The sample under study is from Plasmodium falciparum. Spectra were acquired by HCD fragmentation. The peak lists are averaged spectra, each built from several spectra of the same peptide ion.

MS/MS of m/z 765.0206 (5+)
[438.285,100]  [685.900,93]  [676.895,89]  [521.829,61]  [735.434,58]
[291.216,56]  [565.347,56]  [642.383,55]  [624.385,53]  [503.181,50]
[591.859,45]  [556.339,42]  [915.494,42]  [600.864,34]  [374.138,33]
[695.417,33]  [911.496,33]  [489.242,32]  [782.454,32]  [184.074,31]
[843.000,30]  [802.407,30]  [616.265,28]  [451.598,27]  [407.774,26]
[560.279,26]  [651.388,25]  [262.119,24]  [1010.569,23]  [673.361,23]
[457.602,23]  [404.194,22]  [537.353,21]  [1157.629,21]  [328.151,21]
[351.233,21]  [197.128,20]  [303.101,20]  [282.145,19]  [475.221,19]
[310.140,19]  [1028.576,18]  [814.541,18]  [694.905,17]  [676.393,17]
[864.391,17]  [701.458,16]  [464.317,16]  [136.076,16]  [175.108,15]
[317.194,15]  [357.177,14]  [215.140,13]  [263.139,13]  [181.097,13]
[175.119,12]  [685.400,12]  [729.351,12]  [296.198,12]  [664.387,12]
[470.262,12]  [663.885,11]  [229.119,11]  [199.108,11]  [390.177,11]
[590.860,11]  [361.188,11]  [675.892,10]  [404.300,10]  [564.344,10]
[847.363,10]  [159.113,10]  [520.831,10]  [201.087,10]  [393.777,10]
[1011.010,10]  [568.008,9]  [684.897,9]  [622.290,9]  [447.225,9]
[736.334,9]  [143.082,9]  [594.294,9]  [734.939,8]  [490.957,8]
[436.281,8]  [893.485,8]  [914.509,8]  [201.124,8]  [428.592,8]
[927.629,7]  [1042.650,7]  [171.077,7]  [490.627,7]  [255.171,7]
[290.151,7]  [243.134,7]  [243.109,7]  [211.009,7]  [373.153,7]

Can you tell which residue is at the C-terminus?
K (lysine).

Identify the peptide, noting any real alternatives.
[+144.1021]-K[+144.1021]ANVILDSATSVITVPTEFFNQFVESASVFK[+144.1021]
Confidence in the match: high

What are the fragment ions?
291.216 (y1), 438.285 (y2), 537.353 (y3), 624.385 (y4), 695.417 (y5), 782.454 (y6), 911.496 (y7), 1010.569 (y8), 1157.629 (y9), 1011.010 (y16(2+)), 701.458 (b4), 351.233 (b4(2+)), 814.541 (b5), 407.774 (b5(2+)), 927.629 (b6), 464.317 (b6(2+)), 1042.650 (b7), 521.829 (b7(2+)), 565.347 (b8(2+)), 600.864 (b9(2+)), 651.388 (b10(2+)), 694.905 (b11(2+)), 893.485 (y7-H2O), 556.339 (b8-H2O(2+)), 591.859 (b9-H2O(2+)), 642.383 (b10-H2O(2+)), 685.900 (b11-H2O(2+)), 735.434 (b12-H2O(2+)), 843.000 (b14-NH3(2+)), 181.097 (internal PT-H2O), 197.128 (internal VP), 199.108 (internal PT), 201.124 (internal TV), 215.140 (internal IT), 229.119 (internal LD), 243.109 (internal NQ), 262.119 (internal FN), 310.140 (internal PTE-H2O), 328.151 (internal PTE), 390.177 (internal FNQ), 475.221 (internal PTEF), 489.242 (internal NQFV), 622.290 (internal PTEFF), 736.334 (internal PTEFFN)